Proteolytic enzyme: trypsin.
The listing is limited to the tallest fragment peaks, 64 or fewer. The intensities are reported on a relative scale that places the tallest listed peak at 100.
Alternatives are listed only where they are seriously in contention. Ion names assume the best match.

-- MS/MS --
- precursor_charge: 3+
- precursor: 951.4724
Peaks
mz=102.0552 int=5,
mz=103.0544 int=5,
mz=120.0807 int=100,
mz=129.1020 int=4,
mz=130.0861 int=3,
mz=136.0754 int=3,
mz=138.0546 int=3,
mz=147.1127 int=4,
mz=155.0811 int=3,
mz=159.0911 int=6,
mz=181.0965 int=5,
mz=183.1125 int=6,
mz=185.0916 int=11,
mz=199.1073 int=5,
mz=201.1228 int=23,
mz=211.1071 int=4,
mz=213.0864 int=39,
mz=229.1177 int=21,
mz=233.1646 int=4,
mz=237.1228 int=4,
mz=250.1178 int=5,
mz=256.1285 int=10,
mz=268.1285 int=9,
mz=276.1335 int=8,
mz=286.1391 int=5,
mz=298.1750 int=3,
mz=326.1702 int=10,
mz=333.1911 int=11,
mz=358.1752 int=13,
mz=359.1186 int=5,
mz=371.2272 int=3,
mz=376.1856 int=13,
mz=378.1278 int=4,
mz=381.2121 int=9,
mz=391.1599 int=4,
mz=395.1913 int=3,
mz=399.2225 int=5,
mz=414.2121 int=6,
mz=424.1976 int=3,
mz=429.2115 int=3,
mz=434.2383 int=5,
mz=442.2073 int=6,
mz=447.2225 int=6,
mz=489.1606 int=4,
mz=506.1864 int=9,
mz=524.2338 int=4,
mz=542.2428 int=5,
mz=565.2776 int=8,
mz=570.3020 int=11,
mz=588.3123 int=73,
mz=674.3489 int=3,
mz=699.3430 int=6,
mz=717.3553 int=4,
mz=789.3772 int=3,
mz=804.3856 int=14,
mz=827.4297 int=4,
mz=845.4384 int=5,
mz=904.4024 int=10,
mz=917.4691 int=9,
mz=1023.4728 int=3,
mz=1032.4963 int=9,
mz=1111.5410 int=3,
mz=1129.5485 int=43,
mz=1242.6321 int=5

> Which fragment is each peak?
a1 at 102.0552, immonium F at 120.0807, y1-H2O at 129.1020, y1-NH3 at 130.0861, y1 at 147.1127, int. PG at 155.0811, immonium W at 159.0911, int. PT-H2O at 181.0965, int. PD-CO at 185.0916, int. PT at 199.1073, a2 at 201.1228, b2-H2O at 211.1071, int. PD at 213.0864, b2 at 229.1177, int. PGT at 256.1285, int. PTS-H2O at 268.1285, int. FQ at 276.1335, int. PTS at 286.1391, int. IPD at 326.1702, y2 at 333.1911, b3-H2O at 358.1752, int. QDD at 359.1186, b3 at 376.1856, int. DDF at 378.1278, int. FQD at 391.1599, int. PTSI at 399.2225, b4-H2O at 429.2115, y3 at 434.2383, int. PGTW at 442.2073, b4 at 447.2225, int. FQDD at 506.1864, int. PDISE at 542.2428, y10 2+ at 565.2776, y5-H2O at 570.3020, y5 at 588.3123, int. PTSIFQ at 674.3489, y6-H2O at 699.3430, y6 at 717.3553, y7 at 804.3856, b8-H2O at 827.4297, b8 at 845.4384, y8 at 917.4691, y9 at 1032.4963, y10-H2O at 1111.5410, y10 at 1129.5485, y11 at 1242.6321

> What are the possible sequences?
* EVFAPTSIFQDDFIIPDISEPGTWK	firm

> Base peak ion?
The annotation at m/z 120.0807 is immonium F, which stands for the immonium ion of phenylalanine.